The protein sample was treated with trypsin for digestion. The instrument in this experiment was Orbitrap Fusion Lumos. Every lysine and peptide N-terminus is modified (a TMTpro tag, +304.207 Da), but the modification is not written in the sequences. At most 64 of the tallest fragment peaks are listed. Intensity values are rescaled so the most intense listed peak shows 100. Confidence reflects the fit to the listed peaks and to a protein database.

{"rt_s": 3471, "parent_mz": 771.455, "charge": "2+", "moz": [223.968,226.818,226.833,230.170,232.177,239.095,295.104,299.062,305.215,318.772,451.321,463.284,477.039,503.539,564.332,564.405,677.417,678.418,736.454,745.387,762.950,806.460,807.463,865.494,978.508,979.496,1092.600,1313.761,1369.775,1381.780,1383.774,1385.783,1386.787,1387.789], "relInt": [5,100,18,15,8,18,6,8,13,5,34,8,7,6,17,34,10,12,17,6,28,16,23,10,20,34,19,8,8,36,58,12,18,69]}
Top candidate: GTTLQ[+0.9840]GDLK (confident, 99%)
Elemental formula: C55[13C]14H118N12[15N]4O22
Calculated mass: 1540.8958 Da
Intensity explained: 29%
Cleavages seen: 6 of 8
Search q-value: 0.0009
Observed mass: 1540.895 Da
Peak annotations:
- 564.405: y(2)
- 451.321: y(1)
- 762.950: parent-NH3 2+
- 978.508: b(7)
- 736.454: y(4)
- 564.332: b(3)
- 806.460: b(5)
- 305.215: whole tag
- 865.494: y(5)
- 677.417: b(4)
- 463.284: b(2)